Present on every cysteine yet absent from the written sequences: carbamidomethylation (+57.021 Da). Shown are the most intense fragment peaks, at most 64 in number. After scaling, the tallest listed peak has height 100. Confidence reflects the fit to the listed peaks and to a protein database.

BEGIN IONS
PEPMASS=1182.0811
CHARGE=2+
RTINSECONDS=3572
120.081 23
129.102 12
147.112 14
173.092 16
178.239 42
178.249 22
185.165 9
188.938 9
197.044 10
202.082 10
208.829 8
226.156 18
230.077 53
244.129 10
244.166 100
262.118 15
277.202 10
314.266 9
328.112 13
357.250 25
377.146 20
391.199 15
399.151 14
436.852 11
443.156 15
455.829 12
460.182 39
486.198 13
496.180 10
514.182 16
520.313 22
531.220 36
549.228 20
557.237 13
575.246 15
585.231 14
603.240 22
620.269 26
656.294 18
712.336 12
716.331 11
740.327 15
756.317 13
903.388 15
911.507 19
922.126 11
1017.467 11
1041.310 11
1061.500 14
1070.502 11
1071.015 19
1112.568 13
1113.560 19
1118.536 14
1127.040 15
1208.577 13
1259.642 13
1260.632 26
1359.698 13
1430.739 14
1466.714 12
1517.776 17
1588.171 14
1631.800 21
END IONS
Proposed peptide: DNFTAALNSAVFSDGSFVYIPK [0.90]
Explained intensity: 44% | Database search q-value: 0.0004
Annotated peaks: imm(F) 120.081, y_1-H2O 129.102, y_1 147.112, a_2 202.082, y_2-H2O 226.156, b_2 230.077, internal-TAA 244.129, y_2 244.166, y_3 357.250, b_3 377.146, internal-FTAA 391.199, b_4-H2O 460.182, y_4 520.313, b_5-H2O 531.220, b_5 549.228, b_6-NH3 603.240, b_6 620.269, b_7-NH3 716.331, y_10 1112.568, y_11 1259.642

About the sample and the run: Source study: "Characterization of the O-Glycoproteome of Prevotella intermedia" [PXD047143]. In terms of species, the sample is from Prevotella intermedia ATCC 25611 = DSM 20706. Sample details: strain: ATCC 25611. Peptides were generated by digestion with trypsin. These are HCD spectra acquired on Orbitrap Fusion Lumos.